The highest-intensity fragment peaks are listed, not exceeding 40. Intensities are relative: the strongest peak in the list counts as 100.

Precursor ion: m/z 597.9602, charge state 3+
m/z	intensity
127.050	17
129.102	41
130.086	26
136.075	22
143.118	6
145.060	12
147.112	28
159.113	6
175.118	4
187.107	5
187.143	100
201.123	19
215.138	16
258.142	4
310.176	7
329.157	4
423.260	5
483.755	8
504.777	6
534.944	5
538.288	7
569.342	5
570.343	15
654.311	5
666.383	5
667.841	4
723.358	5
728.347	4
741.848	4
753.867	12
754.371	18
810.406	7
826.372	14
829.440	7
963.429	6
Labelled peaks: {"y1-H2O": 129.102, "y1-NH3": 130.086, "imm(Y)": 136.075, "a2": 145.060, "y1": 147.112, "a3": 258.142, "y2": 310.176, "int. GDR": 329.157, "y3": 423.260, "y7++": 483.755, "y4": 538.288, "y5": 666.383, "y10++": 667.841, "b13++": 741.848, "y12++": 753.867, "y12++ M+1": 754.371, "y13++": 810.406, "b8": 826.372, "y6": 829.440, "b9": 963.429}
ID: GDIGDRPDHYKDLYK
ID confidence: confident
Mods: none
Calculated monoisotopic mass: 1790.8588 Da
Precursor mass error: +0.0 ppm
Share of listed intensity explained: 53%
Bond coverage: 10 of 14
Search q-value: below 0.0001
Species: Saccharomyces cerevisiae
Residues whose order the peaks leave open: G1-D2, G4-D5, R6-D8

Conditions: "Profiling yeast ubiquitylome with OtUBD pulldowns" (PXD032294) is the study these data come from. The sample was prepared from Saccharomyces cerevisiae. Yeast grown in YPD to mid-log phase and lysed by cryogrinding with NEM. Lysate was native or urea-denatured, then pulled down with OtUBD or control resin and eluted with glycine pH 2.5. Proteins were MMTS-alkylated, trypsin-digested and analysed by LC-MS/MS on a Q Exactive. Experimental condition: material: whole cell lysate, affinity pulldown eluate; medium: YPD; time: mid-exponential phase. Digestion: trypsin. Source instrument: Q Exactive.